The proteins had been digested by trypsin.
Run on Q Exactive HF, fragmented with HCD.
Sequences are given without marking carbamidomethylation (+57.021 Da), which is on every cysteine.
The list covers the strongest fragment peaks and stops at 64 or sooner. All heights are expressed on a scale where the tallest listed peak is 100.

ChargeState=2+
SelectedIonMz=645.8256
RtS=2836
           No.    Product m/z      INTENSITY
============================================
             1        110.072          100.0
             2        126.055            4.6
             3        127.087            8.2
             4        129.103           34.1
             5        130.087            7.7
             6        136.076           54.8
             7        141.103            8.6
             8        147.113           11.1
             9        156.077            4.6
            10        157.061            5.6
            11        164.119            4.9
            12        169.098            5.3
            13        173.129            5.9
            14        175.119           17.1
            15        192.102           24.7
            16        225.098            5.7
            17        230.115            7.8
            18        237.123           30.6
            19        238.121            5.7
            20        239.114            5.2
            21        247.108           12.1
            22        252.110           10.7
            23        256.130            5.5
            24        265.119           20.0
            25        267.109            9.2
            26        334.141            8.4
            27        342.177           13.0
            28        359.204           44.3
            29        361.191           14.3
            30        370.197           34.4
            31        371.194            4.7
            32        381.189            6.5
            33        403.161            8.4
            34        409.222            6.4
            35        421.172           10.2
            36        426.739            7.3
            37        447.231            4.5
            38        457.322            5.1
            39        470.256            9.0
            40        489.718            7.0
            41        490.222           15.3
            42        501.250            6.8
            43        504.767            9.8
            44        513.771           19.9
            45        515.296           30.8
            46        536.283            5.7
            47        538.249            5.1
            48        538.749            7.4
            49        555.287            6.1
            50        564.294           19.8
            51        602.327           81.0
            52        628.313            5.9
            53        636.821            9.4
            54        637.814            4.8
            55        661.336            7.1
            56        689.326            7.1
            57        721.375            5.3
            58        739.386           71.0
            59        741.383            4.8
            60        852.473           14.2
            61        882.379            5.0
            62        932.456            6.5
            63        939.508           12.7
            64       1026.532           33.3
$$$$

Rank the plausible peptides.
1) YTSSLHSGVPSR [99%]

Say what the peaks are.
Imm-H (110.072), Imm-Y (136.076), y1 (175.119), int(HS) (225.098), a2 (237.123), b2-H2O (247.108), b2 (265.119), b3-H2O (334.141), y3-NH3 (342.177), y3 (359.204), y7-H2O^2 (361.191), y7^2 (370.197), int(HSGV) (381.189), b4-H2O (421.172), y8^2 (426.739), y9^2 (470.256), y10-H2O^2 (504.767), y10^2 (513.771), y5 (515.296), y11-H2O^2 (555.287), y11^2 (564.294), y6 (602.327), prec-H2O^2 (636.821), a6 (661.336), b6 (689.326), y7-H2O (721.375), y7 (739.386), y8 (852.473), b9 (932.456), y9 (939.508), y10 (1026.532)

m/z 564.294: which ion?
m/z 564.294 = y11^2; the last 11 residues (TSSLHSGVPSR), charge 2+.

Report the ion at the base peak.
m/z 110.072 represents Imm-H, namely the immonium ion of histidine.